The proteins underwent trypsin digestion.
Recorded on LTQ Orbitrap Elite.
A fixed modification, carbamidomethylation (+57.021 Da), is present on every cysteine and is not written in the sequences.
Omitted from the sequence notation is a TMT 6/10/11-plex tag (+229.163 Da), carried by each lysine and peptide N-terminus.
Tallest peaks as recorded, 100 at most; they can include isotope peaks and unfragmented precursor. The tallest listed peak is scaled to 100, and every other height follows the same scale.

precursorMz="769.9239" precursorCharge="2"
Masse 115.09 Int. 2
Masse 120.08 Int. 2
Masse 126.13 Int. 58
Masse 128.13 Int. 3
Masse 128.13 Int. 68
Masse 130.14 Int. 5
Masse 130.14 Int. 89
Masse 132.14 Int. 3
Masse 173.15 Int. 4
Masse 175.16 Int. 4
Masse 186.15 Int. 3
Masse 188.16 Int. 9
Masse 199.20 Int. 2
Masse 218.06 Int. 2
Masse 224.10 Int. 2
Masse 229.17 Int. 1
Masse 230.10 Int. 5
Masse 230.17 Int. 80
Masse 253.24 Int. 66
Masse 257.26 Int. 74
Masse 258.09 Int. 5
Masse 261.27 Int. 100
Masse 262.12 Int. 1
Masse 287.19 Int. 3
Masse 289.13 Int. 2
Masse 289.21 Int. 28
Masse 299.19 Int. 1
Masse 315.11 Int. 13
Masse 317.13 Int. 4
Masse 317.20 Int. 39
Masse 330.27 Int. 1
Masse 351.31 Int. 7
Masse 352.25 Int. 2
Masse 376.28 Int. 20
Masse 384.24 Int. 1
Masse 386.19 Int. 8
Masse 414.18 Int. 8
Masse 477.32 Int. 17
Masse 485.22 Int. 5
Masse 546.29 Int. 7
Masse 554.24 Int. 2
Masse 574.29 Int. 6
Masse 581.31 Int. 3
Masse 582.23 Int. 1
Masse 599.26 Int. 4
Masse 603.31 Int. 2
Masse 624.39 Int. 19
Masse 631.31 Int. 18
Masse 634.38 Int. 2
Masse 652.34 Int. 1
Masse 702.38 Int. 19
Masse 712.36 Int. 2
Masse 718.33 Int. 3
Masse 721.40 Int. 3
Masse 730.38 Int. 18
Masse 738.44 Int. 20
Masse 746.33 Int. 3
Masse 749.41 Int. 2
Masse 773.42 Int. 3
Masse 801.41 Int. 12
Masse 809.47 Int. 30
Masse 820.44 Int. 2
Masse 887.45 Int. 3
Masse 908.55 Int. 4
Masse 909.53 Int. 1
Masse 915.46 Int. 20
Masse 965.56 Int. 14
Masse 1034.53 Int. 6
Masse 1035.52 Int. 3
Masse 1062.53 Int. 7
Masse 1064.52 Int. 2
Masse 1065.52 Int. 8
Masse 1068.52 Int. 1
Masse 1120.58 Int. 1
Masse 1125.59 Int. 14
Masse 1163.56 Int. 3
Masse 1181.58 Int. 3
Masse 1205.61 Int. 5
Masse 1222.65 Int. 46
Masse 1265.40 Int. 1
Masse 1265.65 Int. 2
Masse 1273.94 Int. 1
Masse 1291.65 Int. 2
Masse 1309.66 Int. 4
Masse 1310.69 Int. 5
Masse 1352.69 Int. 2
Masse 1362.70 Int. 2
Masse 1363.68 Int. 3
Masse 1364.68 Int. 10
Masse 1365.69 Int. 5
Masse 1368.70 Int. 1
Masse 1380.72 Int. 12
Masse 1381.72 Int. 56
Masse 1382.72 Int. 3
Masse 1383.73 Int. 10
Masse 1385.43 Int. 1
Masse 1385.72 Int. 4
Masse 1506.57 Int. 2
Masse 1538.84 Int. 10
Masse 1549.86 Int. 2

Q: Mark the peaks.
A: reporter at 130.14 | cleaved tag at 230.17 | reporter at 128.13 | reporter at 126.13 | y9+ at 1222.65 | b1+ at 317.20 | y5+ at 809.47 | a1+ at 289.21 | b7+ at 915.46 | y4+ at 738.44 | y1+ at 376.28 | y3+ at 624.39 | a5+ at 702.38 | b4+ at 631.31 | b5+ at 730.38 | y2+ at 477.32 | y7+ at 965.56 | y8+ at 1125.59 | PCG internal at 315.11 | b6+ at 801.41 | p+ at 1538.84 | PCGV internal at 414.18 | b8+ at 1062.53 | a3+ at 546.29 | a8+ at 1034.53 | b3+ at 574.29 | reporter at 130.14 | y9-NH3+ at 1205.61 | PCGVA internal at 485.22 | CGV internal at 317.13 | PCGVAN internal at 599.26 | y6+ at 908.55 | reporter at 128.13 | y4-NH3+ at 721.40 | a6+ at 773.42 | b5-H2O+ at 712.36 | y9-NH3++ at 603.31 | F immonium at 120.08

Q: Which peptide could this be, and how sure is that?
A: {"SPCGVANFTK": "firm, 99%"}

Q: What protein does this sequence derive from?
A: Small ribosomal subunit protein eS19 (MGAL_10B044516, A0A8B6HL62), residues 67 to 76.